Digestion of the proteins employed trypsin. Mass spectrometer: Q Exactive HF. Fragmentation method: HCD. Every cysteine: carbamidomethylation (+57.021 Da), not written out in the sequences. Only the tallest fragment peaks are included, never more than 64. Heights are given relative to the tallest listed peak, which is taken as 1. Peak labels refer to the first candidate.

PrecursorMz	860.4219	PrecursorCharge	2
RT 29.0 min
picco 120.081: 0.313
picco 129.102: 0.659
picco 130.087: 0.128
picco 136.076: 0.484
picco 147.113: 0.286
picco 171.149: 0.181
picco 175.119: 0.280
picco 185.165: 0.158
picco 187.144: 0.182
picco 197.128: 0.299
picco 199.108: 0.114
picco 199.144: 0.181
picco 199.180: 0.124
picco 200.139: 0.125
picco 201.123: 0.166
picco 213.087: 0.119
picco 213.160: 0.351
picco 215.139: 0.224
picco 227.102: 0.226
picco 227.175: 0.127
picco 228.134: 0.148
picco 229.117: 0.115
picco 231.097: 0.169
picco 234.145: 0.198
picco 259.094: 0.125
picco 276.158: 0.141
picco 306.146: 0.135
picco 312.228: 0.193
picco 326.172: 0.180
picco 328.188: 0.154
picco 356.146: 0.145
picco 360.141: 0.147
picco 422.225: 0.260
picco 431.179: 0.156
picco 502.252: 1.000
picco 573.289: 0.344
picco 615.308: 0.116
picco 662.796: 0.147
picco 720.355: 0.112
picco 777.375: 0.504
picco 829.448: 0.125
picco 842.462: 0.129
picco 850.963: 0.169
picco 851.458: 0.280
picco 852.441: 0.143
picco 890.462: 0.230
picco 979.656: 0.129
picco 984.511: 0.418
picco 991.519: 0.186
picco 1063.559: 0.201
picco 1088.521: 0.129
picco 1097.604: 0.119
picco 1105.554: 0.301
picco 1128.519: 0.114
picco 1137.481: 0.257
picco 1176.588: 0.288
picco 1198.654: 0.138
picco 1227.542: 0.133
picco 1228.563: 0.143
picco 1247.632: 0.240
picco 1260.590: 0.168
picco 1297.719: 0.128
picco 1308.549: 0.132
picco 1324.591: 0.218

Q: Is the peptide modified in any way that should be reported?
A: No reportable modification.

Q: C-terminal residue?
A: It is lysine (K).

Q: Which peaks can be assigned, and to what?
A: 120.081 imm(F); 129.102 y1-H2O; 130.087 y1-NH3; 147.113 y1; 187.144 a2; 197.128 b2-H2O; 215.139 b2; 276.158 y2; 326.172 b3-H2O; 356.146 internal PEE; 360.141 internal TEE; 431.179 internal TEEA; 502.252 y4; 573.289 y5; 615.308 b6; 720.355 y6; 777.375 y7; 890.462 y8; 991.519 y9; 1088.521 y10-NH3; 1105.554 y10; 1176.588 y11; 1247.632 y12

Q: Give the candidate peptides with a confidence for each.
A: ITEEAANTLGFAPEEK (confidence 0.99)

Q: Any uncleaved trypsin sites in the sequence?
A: No site was missed.

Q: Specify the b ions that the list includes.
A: b2 and b6.

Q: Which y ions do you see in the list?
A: y1, y2, y4, y5, y6, y7, y8, y9, y10, y11 and y12.

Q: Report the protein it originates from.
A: Myosin motor domain-containing protein (pdam_00004233, A0A3M6UH47, Pocillopora damicornis), residues 324 to 339.